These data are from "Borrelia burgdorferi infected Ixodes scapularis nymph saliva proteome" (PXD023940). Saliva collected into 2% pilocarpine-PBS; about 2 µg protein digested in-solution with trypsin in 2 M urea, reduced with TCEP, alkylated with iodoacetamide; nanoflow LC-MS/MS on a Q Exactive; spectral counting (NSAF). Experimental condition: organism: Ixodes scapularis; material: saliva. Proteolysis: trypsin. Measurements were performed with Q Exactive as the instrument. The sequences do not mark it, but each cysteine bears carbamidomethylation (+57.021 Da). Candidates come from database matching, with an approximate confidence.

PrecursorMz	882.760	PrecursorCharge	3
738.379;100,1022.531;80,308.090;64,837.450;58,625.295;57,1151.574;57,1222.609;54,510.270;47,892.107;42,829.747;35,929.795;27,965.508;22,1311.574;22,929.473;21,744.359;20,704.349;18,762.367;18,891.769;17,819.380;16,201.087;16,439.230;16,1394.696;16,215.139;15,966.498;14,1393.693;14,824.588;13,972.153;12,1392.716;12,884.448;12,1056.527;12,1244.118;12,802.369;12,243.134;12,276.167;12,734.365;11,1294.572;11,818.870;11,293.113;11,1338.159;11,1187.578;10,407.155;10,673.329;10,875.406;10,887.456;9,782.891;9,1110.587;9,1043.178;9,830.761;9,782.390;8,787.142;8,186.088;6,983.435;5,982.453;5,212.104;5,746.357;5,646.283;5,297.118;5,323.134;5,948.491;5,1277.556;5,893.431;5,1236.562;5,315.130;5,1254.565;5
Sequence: ELYENLGYSNAGLAEGQVLDAYTR 99%
Chemical formula: C116H176N30O41
Intensity explained: 59%
Bonds covered: 16 of 23
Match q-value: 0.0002
Observed mass: 2645.258 Da
Assignments: 186.088 internal NA, 201.087 internal AE, 215.139 a2, 243.134 b2, 276.167 y2, 293.113 internal YE, 297.118 internal EGQ-H2O, 315.130 internal EGQ, 407.155 internal YEN, 439.230 y3, 510.270 y4, 625.295 y5, 738.379 y6, 744.359 b6-H2O, 762.367 b6, 802.369 b7-NH3, 837.450 y7, 948.491 y8-NH3, 965.508 y8, 982.453 b8, 1022.531 y9, 1056.527 y20^2+, 1151.574 y10, 1222.609 y11, 1236.562 b11-H2O, 1254.565 b11, 1294.572 b12-NH3, 1311.574 b12, 1392.716 y13